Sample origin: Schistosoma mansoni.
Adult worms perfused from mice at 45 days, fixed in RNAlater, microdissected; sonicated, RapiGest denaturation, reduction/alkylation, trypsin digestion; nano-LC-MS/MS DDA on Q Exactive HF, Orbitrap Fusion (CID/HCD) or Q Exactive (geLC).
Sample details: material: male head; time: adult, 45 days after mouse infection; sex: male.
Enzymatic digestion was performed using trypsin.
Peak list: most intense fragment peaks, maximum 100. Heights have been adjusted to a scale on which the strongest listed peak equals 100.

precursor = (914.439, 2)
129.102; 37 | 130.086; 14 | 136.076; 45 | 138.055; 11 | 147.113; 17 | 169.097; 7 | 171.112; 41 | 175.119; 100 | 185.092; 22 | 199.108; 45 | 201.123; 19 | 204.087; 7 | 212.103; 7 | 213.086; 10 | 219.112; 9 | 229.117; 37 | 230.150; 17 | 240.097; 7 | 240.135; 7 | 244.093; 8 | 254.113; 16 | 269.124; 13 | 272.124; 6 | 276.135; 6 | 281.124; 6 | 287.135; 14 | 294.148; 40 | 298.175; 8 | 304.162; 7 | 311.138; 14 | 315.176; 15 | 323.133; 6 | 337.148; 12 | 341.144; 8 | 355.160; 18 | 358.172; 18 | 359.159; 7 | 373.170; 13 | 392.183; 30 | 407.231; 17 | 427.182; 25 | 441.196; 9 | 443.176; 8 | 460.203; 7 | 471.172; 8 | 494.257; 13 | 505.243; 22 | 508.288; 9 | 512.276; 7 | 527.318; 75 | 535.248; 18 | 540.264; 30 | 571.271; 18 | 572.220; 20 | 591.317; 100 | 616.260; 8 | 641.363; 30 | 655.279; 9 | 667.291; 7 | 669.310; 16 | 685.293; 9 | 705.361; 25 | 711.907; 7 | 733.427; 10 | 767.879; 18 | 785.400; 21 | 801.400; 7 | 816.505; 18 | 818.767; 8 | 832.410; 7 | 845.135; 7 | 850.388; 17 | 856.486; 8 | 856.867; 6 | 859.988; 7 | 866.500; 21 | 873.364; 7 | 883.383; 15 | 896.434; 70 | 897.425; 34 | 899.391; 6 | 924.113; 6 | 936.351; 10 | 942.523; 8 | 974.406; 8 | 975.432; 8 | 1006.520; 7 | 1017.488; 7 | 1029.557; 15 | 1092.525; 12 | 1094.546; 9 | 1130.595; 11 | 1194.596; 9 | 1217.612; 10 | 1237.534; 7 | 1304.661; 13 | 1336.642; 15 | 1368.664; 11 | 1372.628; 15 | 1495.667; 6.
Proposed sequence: TPSSSSSTSSTINPSIM[Oxidation]K [99%]
Molecular formula: C73H126N20O32S
Share of listed intensity explained: 37%
Bonds covered: 11 of 17
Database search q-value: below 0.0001
Measured neutral mass: 1826.863 Da
Explained peaks:
* 129.102 = y(1)-H2O
* 130.086 = y(1)-NH3
* 147.113 = y(1)
* 171.112 = a(2)
* 199.108 = b(2)
* 230.150 = y(2)-CH4SO
* 254.113 = int PSS-H2O
* 272.124 = int PSS
* 276.135 = y(2)-H2O
* 294.148 = y(2)
* 298.175 = int PSI
* 355.160 = b(4)-H2O
* 373.170 = b(4)
* 407.231 = y(3)
* 460.203 = b(5)
* 494.257 = y(4)
* 527.318 = y(5)-CH4SO
* 591.317 = y(5)
* 616.260 = b(7)-H2O
* 641.363 = y(6)-CH4SO
* 705.361 = y(6)
* 942.523 = y(9)-CH4SO
* 1006.520 = y(9)
* 1029.557 = y(10)-CH4SO
* 1130.595 = y(11)-CH4SO
* 1194.596 = y(11)
* 1304.661 = y(13)-CH4SO
* 1368.664 = y(13)